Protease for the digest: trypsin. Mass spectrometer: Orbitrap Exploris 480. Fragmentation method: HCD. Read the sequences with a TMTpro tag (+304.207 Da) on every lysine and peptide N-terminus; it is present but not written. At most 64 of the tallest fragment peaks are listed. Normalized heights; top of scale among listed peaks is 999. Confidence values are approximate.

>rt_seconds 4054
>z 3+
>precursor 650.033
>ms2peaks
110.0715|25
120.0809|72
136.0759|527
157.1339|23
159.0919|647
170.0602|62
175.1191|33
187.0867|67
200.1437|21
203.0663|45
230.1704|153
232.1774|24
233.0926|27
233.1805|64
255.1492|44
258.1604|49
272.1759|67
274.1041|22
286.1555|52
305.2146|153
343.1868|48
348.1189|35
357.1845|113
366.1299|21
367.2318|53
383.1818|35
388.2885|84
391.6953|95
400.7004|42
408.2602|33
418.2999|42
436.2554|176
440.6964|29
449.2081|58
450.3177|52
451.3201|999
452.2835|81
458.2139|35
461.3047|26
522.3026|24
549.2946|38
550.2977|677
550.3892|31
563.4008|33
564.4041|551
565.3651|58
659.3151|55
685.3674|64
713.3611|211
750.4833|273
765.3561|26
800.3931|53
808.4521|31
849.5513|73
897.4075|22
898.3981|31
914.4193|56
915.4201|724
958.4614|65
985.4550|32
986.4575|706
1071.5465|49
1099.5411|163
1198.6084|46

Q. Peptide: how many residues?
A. 11 residues long.

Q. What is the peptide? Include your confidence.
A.
- MNYSDAIVWLK | 0.99

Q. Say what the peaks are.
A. imm. Y (136.0759), imm. W (159.0919), int. SD (203.0663), int. VW-CO (258.1604), int. SDA (274.1041), int. VW (286.1555), cleaved tag (305.2146), int. YSD-H2O (348.1189), int. YSD (366.1299), y3-NH3++ (367.2318), a1 (408.2602), b1 (436.2554), y1 (451.3201), a2 (522.3026), b2 (550.2977), y2 (564.4041), a3 (685.3674), b3 (713.3611), y3 (750.4833), b4 (800.3931), y4 (849.5513), b5-H2O (897.4075), b5-NH3 (898.3981), b5 (915.4201), a6 (958.4614), b6 (986.4575), a7 (1071.5465), b7 (1099.5411), b8 (1198.6084)

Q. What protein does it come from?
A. Asparagine--tRNA ligase, cytoplasmic (NARS1, O43776), residues 391 to 401.

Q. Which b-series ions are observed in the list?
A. b1, b2, b3, b4, b5, b6, b7 and b8.